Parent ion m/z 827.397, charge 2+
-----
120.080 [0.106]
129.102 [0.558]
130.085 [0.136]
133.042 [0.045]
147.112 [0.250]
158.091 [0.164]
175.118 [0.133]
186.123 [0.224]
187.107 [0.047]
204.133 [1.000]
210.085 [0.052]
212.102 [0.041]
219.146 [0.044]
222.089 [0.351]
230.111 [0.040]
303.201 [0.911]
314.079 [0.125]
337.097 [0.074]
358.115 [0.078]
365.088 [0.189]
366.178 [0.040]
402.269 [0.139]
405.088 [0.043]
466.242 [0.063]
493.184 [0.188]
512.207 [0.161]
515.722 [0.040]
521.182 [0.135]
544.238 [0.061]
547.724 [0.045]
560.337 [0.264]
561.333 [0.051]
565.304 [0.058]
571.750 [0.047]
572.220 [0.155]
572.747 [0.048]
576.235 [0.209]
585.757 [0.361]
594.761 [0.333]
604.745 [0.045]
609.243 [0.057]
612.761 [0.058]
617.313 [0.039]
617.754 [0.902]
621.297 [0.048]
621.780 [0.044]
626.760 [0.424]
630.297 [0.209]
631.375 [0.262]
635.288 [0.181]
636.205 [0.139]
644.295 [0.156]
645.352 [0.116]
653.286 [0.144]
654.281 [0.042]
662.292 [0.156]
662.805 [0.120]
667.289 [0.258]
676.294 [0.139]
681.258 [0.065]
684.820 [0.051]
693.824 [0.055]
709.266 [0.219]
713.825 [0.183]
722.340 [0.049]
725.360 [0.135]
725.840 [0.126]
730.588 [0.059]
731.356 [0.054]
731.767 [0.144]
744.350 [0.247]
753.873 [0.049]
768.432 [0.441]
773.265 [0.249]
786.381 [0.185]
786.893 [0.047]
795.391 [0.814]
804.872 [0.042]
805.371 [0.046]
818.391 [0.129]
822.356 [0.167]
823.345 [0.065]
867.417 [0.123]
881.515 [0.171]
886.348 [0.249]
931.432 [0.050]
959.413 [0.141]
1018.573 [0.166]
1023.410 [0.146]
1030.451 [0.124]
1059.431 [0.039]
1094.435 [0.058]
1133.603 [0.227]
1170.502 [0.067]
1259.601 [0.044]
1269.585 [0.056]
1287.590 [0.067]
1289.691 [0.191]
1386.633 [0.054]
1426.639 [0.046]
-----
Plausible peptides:
1. (cam)-M(ox)C(cam)GVDHIHAGTVVGK [75%]
2. anything else [25%]
Matched peaks: y1-H2O 129.10 | y1-NH3 130.09 | immonium C(cam) 133.04 | y1 147.11 | y2-H2O 186.12 | y2-NH3 187.11 | y2 204.13 | internal AGT-H2O 212.10 | internal AGT 230.11 | y3 303.20 | a2 337.10 | b3-CH4SO 358.12 | b2 365.09 | internal DHI 366.18 | y4 402.27 | a4 493.18 | b8++ 512.21 | b4 521.18 | b9++ 547.72 | y6 560.34 | b10++ 576.24 | b11-H2O++ 617.75 | b11++ 626.76 | y7 631.38 | b5 636.21 | y13++ 645.35 | b12-H2O++ 667.29 | b12++ 676.29 | b6-CH4SO 709.27 | y14++ 725.36 | y8 768.43 | b6 773.27 | prec-CH4SO++ 795.39 | prec-H2O++ 818.39 | b7-CH4SO 822.36 | y9 881.52 | b7 886.35 | b8-CH4SO 959.41 | y10 1018.57 | b8 1023.41 | b9-CH4SO 1030.45 | b9 1094.44 | y11 1133.60 | b12-CH4SO 1287.59 | y13 1289.69

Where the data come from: organism=Phaeodactylum tricornutum. Sample conditions: material: cells. Enzyme: trypsin. The instrument in this experiment was Q Exactive Plus.